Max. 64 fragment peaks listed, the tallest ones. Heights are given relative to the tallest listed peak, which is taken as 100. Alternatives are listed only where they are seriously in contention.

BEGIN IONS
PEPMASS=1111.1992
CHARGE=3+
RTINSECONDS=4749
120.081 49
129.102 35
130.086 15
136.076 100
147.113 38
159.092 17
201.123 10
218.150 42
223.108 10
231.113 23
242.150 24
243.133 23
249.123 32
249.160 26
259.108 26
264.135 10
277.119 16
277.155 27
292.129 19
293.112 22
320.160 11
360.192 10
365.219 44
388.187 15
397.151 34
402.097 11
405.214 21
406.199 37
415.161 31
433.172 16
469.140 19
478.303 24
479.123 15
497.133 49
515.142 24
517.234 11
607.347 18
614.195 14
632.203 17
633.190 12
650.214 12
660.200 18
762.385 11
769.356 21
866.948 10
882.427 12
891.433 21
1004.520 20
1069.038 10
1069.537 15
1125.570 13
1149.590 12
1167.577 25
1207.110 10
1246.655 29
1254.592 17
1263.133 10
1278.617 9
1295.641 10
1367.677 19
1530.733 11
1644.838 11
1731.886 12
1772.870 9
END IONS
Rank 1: EFC(+47.98)SYLQYLEYLSQNRPPPNAYELFAK
Confidence: good, 90%
Chemical formula: C153H219N35O47S; Monoisotopic mass: 3330.5543 Da; Mass error: +6.4 ppm; Bonds covered: 15 of 26; Stretches of unproven order: E1-F2, C3-S4, Y5-Q7, Y11-L12, Q14-R16, P18-Y22
Peak labels:
immonium F 120.08
y1-H2O 129.10
y1-NH3 130.09
immonium Y 136.08
y1 147.11
y2-NH3 201.12
y2 218.15
int LQ 242.15
int LE 243.13
a2 249.12
int YL-CO 249.16
b2-H2O 259.11
int QY-CO 264.14
b2 277.12
int YL 277.16
int QY 292.13
int EY 293.11
y3 365.22
int YLE-H2O 388.19
int C(+47.98)SY 402.10
int YLQ 405.21
int YLE 406.20
y4 478.30
b4-H2O 497.13
b4 515.14
y5 607.35
b5-H2O 660.20
y17++ 1004.52
y18++ 1069.04
y18++ iso1 1069.54
y19++ 1125.57
y10 1149.59
y20++ 1207.11
y11 1246.66
y14 1644.84
y15 1731.89

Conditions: Biological source: Homo sapiens. Recorded for this sample: strain: MDA-MB-468; material: cell lysate; extract: anti-Flag immunopurification, on-bead digest. Digestion protease: trypsin. Spectra from Q Exactive Plus, fragmentation method HCD.